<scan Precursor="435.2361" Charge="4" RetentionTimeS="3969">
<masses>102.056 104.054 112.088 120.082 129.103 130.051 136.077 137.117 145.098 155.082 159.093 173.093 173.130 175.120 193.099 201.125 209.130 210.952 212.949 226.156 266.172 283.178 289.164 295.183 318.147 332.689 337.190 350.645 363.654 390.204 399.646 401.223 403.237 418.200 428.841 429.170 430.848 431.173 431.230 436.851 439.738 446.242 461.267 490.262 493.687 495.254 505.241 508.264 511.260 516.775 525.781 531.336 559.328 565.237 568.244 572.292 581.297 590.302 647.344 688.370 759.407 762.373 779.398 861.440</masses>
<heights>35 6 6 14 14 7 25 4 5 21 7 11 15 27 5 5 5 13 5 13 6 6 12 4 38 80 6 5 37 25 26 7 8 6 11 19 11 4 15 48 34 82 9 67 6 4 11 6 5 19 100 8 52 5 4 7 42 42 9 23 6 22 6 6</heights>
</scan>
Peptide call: KPGYLEATVDWFRR
Confidence: 99%
Alternatives: none in contention
PTMs: none
Elemental formula: C81H120N22O21
Calculated mass: 1736.8998 Da
Precursor mass error: +8.9 ppm
Explained intensity: 74%
Backbone bonds with an ion: 10 of 13
Species: Homo sapiens
Stretches of unproven order: K1-P2, W11-R13
Identified fragments: {"102.06": "imm. E", "112.09": "imm. R-17", "120.08": "imm. F", "136.08": "imm. Y", "145.10": "int(AT-28)", "155.08": "int(PG)", "159.09": "imm. W", "173.09": "int(AT)", "173.13": "int(TV-28)", "175.12": "y1", "201.13": "int(TV)", "209.13": "b2-17", "226.16": "b2", "283.18": "b3", "318.15": "int(PGY)", "332.69": "y4^2+", "390.20": "y5^2+", "431.23": "int(PGYL)", "439.74": "y6^2+", "446.24": "b4", "461.27": "y3-17", "490.26": "y7^2+", "516.78": "y8-18^2+", "525.78": "y8^2+", "531.34": "a5", "559.33": "b5", "581.30": "y9-18^2+", "590.30": "y9^2+", "647.34": "y4-17", "688.37": "b6", "759.41": "b7", "762.37": "y5-17", "779.40": "y5", "861.44": "y6-17"}

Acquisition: The sample derives from Homo sapiens. Sample conditions: extract: whole proteome; method: triplex SILAC (light/medium/heavy), basic reversed-phase fractionation, Q Exactive; silac mix: light DMSO, medium lenalidomide 1 uM, heavy lenalidomide 10 uM; fraction: 22. Fragmentation: HCD.